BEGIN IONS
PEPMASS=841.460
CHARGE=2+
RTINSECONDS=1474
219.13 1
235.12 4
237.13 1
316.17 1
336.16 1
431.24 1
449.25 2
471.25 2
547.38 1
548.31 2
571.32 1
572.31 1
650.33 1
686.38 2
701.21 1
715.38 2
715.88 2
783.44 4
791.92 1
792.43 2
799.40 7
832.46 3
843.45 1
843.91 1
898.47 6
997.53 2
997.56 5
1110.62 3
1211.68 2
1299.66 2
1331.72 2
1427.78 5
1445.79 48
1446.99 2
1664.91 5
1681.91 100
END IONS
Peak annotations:
y5	571.32
y7 +NN	799.40
y8 +V	898.47
y10 +LV	1110.62
y11 +T	1211.68
y13 +PH	1445.79
y14++ +H	791.92
b2 +VH	237.13
b4 +PH	471.25
b9	997.56
y12-NH3	1331.72
y13-H2O	1427.78
b2-H2O	219.13
b3-H2O	316.17
parent-H2O++	832.46
parent	1681.91
internal PHTL	449.25
Best match: VHPHTLVVNNPAEVR
Confidence: very high, 99%
Lower-ranked matches: nothing close
Mods: none; Elemental formula: C74H120N24O21; Calculated mass: 1680.9060 Da; Share of listed intensity explained: 83%; Bond coverage: 8 of 14; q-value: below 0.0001; Taxon: Caulobacter vibrioides; Precursor neutral mass: 1680.905 Da

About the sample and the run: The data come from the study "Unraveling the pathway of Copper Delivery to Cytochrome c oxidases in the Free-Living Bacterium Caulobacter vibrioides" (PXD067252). organism=Caulobacter vibrioides NA1000. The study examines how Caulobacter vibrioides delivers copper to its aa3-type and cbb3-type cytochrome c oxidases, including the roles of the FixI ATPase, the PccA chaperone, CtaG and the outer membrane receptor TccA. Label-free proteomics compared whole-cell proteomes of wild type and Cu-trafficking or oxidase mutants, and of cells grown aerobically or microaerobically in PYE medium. Proteins were proteolysed with trypsin. MS/MS acquired on timsTOF Pro.